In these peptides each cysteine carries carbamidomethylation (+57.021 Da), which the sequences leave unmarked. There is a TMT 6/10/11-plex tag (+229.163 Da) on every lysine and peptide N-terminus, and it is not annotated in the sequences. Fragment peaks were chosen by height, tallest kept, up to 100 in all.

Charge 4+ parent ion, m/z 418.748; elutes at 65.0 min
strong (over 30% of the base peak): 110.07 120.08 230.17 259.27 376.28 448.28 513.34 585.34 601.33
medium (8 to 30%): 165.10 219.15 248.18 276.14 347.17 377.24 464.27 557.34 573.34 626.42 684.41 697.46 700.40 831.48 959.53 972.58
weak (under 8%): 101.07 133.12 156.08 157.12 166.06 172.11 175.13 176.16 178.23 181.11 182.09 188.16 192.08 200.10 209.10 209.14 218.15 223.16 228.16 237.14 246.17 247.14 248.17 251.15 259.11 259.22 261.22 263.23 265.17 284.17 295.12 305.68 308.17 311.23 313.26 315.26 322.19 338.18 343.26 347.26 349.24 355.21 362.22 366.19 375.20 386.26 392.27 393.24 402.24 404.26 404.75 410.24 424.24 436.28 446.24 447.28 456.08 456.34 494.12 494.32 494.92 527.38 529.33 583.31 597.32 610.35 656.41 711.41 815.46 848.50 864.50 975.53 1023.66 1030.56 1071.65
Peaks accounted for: 376.28 [y1 +K] | 513.34 [y2 +H] | 626.42 [y3 +I] | 697.46 [y4 +A] | 972.58 [y6 +FQ] | 1071.65 [y7 +V] | 377.24 [b1 +F] | 448.28 [b2 +A] | 601.33 [b3 +H(ox)] | 700.40 [b4 +V] | 424.24 [b5(2+) +F] | 975.53 [b6 +Q] | 404.75 [y5-17(2+)] | 349.24 [a1] | 573.34 [a3] | 172.11 [int. QA-28] | 200.10 [int. QA] | 219.15 [int. VF-28] | 223.16 [int. IH-28] | 247.14 [int. VF] | 251.15 [int. IH] | 276.14 [int. FQ] | 322.19 [int. AIH] | 347.17 [int. FQA] | 375.20 [int. VFQ] | 446.24 [int. VFQA] | 101.07 [Imm-Q] | 110.07 [Imm-H] | 120.08 [Imm-F] | 230.17 [cleaved tag]
Peptide matches:
1. FAH(ox)VFQAIHK - 75%
Precursor neutral mass: 1670.963 Da

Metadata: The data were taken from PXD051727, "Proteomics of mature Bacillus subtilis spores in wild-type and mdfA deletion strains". The biological material was derived from Bacillus subtilis PY79. Spores lysed in 8 M urea, reduced with TCEP, alkylated with chloroacetamide, digested with LysC and trypsin, C18 desalted, TMT10plex labelled, high-pH reversed-phase fractionated into 8 fractions; nano-UPLC C18 with Orbitrap Fusion Lumos HCD data-dependent acquisition. Recorded for this sample: strain: PY79; material: mature spores; extract: high pH reversed-phase peptide fraction; fraction: 8. Digestion of the proteins employed trypsin.